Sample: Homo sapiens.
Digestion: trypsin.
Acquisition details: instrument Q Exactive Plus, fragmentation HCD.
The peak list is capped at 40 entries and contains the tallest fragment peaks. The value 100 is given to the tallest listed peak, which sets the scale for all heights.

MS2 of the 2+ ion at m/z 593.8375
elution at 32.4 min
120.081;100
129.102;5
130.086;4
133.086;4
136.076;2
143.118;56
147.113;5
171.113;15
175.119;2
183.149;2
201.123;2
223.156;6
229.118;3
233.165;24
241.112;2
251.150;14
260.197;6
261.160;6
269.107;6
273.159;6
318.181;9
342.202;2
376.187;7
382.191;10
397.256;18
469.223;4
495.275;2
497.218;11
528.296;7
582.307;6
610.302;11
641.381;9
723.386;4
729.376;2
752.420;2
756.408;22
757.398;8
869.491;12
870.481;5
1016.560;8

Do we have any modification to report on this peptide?
Negative.

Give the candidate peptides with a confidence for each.
GIFLDLMHLK
Posterior probability: 0.99

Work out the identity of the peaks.
imm(F): 120.081
y1-H2O: 129.102
y1-NH3: 130.086
a2: 143.118
y1: 147.113
b2: 171.113
int LD-CO: 201.123
int HL-CO: 223.156
int LD: 229.118
int IF-CO: 233.165
int MH-CO: 241.112
int HL: 251.150
y2: 260.197
int IF: 261.160
int MH: 269.107
b3: 318.181
int LDL: 342.202
int FLD: 376.187
int LMH: 382.191
y3: 397.256
int LMHL: 495.275
int DLMH: 497.218
y4: 528.296
y5: 641.381
y6: 756.408
y7: 869.491
y8: 1016.560

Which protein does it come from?
X-ray repair cross-complementing protein 6 (XRCC6, P12956), residues 197 to 206.